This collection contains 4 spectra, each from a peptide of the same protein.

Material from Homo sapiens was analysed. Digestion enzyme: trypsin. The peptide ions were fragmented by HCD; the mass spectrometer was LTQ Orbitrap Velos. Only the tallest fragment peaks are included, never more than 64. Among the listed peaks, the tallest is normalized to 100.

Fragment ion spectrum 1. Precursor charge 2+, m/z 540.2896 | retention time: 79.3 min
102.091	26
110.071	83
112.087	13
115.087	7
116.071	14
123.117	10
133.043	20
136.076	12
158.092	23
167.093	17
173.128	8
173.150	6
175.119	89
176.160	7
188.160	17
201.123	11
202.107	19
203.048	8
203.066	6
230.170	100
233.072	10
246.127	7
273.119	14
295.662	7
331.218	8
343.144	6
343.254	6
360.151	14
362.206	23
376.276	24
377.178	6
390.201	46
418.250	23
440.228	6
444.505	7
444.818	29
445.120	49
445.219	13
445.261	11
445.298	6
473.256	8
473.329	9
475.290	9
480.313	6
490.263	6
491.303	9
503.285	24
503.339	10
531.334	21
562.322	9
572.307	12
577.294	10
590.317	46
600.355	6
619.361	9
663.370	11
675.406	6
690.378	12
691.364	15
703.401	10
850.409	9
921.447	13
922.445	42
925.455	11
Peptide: [TMT6plex]-C[Carbamidomethyl]LSLSDR (very high, 98%)
Annotated peaks:
R-17 immonium	112.087
C(cam) immonium	133.043
y1-17	158.092
y1	175.119
whole tag	230.170
y2-17	273.119
y3-17	360.151
a1	362.206
y3	377.178
b1	390.201
a2	475.290
y4	490.263
b2	503.285
a3	562.322
b3-18	572.307
y5	577.294
b3	590.317
a4	675.406
y6	690.378
b4	703.401

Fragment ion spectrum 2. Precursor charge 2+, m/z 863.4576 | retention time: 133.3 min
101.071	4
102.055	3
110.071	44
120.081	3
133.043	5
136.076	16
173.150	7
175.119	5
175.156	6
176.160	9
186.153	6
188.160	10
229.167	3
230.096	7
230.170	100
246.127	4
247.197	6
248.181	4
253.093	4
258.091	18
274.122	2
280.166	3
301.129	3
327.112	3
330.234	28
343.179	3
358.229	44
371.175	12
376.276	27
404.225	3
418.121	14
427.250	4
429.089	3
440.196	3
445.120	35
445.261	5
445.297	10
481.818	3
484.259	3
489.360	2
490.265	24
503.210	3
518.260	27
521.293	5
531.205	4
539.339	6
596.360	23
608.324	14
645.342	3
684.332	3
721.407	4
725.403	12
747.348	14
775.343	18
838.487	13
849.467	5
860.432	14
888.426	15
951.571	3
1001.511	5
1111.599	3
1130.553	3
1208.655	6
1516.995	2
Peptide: [TMT6plex]-QC[Carbamidomethyl]PC[Carbamidomethyl]ILEGYK[TMT6plex] (very high, 99%)
Annotated peaks:
Q immonium	101.071
E immonium	102.055
C(cam) immonium	133.043
Y immonium	136.076
whole tag	230.170
a1	330.234
b1	358.229
int(PC[Carbamidomethyl]I)	371.175
y1	376.276
int(C[Carbamidomethyl]PC[Carbamidomethyl])	418.121
int(PC[Carbamidomethyl]IL)	484.259
a2	490.265
b2	518.260
int(C[Carbamidomethyl]PC[Carbamidomethyl]I)	531.205
y2	539.339
y3	596.360
y4	725.403
a4	747.348
b4	775.343
y5	838.487
a5	860.432
b5	888.426
y6	951.571
b6	1001.511
y7	1111.599
b7	1130.553
y8	1208.655

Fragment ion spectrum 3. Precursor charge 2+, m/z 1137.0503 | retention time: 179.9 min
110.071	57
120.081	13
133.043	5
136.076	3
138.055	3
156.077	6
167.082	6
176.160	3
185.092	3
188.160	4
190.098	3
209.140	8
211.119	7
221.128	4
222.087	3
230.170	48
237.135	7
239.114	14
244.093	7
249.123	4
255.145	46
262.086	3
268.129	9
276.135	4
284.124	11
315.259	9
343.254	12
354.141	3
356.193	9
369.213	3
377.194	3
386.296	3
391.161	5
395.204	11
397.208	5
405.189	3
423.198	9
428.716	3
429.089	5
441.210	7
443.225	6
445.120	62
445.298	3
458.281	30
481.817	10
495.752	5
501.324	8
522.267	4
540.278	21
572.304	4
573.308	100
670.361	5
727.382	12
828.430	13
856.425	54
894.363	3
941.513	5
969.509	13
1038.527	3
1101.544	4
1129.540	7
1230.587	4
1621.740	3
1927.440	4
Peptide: [TMT6plex]-LDDPGEIC[Carbamidomethyl]TFQDIPSTHV (very high, 99%)
Annotated peaks:
H immonium	110.071
F immonium	120.081
C(cam) immonium	133.043
int(PS-18)	167.082
int(PS)	185.092
int(TH-28)	211.119
int(TF-28)	221.128
whole tag	230.170
y2-18	237.135
int(TH)	239.114
int(QD)	244.093
int(TF)	249.123
y2	255.145
int(C[Carbamidomethyl]T)	262.086
int(FQ)	276.135
int(PGE)	284.124
a1	315.259
b1	343.254
y3	356.193
int(FQD)	391.161
int(PGEI)	397.208
int(PSTH)	423.198
y4	443.225
b2	458.281
y9^2	522.267
y5	540.278
b3	573.308
b4	670.361
b5	727.382
a6	828.430
b6	856.425
a7	941.513
b7	969.509
a8	1101.544
b8	1129.540
b9	1230.587

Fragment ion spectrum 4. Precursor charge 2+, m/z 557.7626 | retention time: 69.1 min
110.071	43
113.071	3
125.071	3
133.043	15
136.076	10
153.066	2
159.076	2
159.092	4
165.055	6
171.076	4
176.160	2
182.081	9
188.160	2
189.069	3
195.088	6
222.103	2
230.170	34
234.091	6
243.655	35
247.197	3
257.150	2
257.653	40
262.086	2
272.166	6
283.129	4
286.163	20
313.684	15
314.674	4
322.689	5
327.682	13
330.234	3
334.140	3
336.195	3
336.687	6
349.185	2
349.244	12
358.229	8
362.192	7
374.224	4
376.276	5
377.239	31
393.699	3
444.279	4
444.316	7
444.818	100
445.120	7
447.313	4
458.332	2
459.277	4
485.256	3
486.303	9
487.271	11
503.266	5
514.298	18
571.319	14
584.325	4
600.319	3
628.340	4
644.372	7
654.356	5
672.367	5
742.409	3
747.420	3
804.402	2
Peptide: [TMT6plex]-FHGTC[Carbamidomethyl]TY (very high, 99%)
Annotated peaks:
H immonium	110.071
C(cam) immonium	133.043
Y immonium	136.076
y1	182.081
whole tag	230.170
y2	283.129
b4-18^2	327.682
b4^2	336.687
a1	349.244
b1	377.239
a2	486.303
b2	514.298
b3	571.319
a4	644.372
b4-18	654.356
b4	672.367

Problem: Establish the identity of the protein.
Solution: Mucin-6 (MUC6, Q6W4X9).